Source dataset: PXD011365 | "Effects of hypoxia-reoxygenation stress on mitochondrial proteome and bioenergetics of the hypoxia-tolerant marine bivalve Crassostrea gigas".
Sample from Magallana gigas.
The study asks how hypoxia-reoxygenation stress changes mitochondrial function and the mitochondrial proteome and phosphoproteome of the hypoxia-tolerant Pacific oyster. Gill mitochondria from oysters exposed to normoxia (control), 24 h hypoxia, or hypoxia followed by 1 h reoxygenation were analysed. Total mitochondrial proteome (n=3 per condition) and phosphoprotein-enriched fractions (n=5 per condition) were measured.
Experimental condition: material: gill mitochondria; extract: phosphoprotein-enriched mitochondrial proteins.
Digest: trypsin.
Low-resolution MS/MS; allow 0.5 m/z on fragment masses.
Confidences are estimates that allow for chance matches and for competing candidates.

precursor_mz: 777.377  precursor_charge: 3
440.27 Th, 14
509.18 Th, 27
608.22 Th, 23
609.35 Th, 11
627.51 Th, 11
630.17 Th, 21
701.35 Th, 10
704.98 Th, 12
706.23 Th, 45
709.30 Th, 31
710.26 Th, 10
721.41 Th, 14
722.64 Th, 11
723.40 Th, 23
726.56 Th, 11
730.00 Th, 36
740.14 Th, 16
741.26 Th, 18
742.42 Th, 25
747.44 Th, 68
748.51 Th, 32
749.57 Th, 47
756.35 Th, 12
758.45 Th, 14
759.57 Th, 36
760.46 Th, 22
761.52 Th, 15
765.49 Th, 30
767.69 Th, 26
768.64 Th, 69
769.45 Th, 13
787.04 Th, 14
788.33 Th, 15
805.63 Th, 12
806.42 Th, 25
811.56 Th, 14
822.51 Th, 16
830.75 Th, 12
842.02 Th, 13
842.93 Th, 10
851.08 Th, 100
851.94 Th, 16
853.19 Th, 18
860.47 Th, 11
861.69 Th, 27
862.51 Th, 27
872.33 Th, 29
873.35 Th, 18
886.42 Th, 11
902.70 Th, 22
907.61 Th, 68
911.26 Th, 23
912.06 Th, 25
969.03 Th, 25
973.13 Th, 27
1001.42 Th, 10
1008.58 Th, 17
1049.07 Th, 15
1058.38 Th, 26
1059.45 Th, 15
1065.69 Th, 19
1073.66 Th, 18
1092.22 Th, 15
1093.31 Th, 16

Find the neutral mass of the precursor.
2329.109 Da, the result of (m/z minus 1.00728) times 3.

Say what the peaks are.
y4 at 509.18 | y5 +V at 608.22 | y6 +T at 709.30 | y7 +Y at 872.33 | y8 +E at 1001.42 | y9 +G at 1058.38 | y14^2 at 787.04 | y15^2 +A at 822.51 | y16^2 +G at 851.08 | y17^2 +I at 907.61 | y18^2 +M at 973.13 | y19^2 +A at 1008.58 | y20^2 +N at 1065.69 | b9 at 886.42 | b15^2 at 730.00 | b16^2 +Y at 811.56 | b19^2 +TVD at 969.03 | b20^2 +C(cam) at 1049.07 | y5+i at 609.35 | y6+i at 710.26 | y7+i at 873.35 | y9+i at 1059.45

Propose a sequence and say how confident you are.
SLNAMIGAKPFAAGEYTVDC(cam)SK, probability 99%

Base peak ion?
m/z 851.08, ion y16^2, the last 16 residues (GAKPFAAGEYTVDCSK), charge 2+.

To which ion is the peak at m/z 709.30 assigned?
Ion y6 is the peak at m/z 709.30: the last 6 residues (TVDCSK), charge 1+.